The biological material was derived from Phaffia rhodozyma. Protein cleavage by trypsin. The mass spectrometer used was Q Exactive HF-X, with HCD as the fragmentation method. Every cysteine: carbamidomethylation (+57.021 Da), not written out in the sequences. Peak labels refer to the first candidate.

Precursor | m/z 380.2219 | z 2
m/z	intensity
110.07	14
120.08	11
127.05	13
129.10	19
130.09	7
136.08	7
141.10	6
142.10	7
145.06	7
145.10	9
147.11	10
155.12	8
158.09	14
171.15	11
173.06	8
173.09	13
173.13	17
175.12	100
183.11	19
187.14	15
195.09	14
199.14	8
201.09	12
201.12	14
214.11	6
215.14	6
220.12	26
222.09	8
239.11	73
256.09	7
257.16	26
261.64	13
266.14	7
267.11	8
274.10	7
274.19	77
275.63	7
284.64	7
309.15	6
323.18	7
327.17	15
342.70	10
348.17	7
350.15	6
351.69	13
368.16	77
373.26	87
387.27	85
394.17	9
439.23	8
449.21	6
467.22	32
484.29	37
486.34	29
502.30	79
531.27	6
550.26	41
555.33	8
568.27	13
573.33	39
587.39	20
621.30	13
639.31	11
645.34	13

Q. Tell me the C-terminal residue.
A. Arginine (R).

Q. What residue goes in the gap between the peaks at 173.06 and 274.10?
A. The step is 101.04; threonine (T) has residue mass 101.05 and matches it.

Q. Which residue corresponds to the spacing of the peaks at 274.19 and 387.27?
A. For a gap of 113.08, the match is leucine or isoleucine (L/I), with residue mass 113.08.

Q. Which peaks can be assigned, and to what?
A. 175.12: y1 | 274.19: y2 | 387.27: y3 | 486.34: y4 | 587.39: y5 | 173.06: b2 | 274.10: b3 | 158.09: y1-NH3 | 257.16: y2-NH3 | 342.70: y6-H2O++ | 256.09: b3-H2O | 145.06: a2

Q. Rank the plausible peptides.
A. GDTVIVR (prob. 98%)

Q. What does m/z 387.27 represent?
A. mz=387.27; ion=y3; description=the last 3 residues (IVR), charge 1+

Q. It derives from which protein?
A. Aaa atpase (A0A0F7SSW6), residues 55 to 61.

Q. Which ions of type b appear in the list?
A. b2 and b3.

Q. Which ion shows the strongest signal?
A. m/z 175.12, ion y1, the last residue (R), charge 1+.